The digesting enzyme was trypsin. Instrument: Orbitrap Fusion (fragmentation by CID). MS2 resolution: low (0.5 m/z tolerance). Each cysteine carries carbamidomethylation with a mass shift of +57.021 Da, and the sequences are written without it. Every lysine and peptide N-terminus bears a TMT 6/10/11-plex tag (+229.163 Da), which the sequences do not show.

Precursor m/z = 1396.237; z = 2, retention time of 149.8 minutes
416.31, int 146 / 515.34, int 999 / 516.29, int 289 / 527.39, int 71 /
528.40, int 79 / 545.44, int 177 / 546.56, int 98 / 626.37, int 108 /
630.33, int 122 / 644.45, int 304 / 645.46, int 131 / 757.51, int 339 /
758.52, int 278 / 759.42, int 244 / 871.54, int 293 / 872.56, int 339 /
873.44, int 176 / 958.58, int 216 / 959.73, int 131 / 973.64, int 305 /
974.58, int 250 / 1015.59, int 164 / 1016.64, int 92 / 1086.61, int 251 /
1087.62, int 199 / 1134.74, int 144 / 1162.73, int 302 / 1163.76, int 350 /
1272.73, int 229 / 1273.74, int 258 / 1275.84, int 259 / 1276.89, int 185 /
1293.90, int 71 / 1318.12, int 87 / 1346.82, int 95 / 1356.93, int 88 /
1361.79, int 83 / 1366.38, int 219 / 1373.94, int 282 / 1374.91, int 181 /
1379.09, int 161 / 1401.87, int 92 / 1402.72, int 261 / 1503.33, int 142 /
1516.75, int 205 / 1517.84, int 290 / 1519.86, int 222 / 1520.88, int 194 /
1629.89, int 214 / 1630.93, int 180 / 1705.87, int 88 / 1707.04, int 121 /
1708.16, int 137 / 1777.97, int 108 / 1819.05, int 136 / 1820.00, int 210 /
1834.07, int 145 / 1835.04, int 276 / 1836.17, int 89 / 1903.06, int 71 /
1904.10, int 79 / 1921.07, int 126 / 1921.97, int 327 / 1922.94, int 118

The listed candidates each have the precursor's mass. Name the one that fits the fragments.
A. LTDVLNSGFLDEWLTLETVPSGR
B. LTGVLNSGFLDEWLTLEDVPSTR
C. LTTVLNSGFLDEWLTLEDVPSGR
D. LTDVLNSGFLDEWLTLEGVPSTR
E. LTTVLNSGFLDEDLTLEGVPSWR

LTTVLNSGFLDEWLTLEDVPSGR, labeled C.

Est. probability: 99%
Fragment annotation:
* 515.34 = y5
* 630.33 = y6
* 759.42 = y7
* 872.56 = y8
* 973.64 = y9
* 1086.61 = y10
* 1272.73 = y11
* 1401.87 = y12
* 1516.75 = y13
* 1629.89 = y14
* 1834.07 = y16
* 1921.07 = y17
* 545.44 = b3
* 644.45 = b4
* 757.51 = b5
* 871.54 = b6
* 958.58 = b7
* 1015.59 = b8
* 1162.73 = b9
* 1275.84 = b10
* 1519.86 = b12
* 1705.87 = b13
* 1819.05 = b14
* 527.39 = b3-H2O
* 528.40 = b3-NH3
* 626.37 = b4-H2O
* 1134.74 = a9
* 416.31 = y4 or a2
* 516.29 = y5 iso1
* 645.46 = b4 iso1
* 873.44 = y8 iso1
* 959.73 = b7 iso1
* 1016.64 = b8 iso1
* 1087.62 = y10 iso1
* 1276.89 = b10 iso1
* 1520.88 = b12 iso1
* 1630.93 = y14 iso1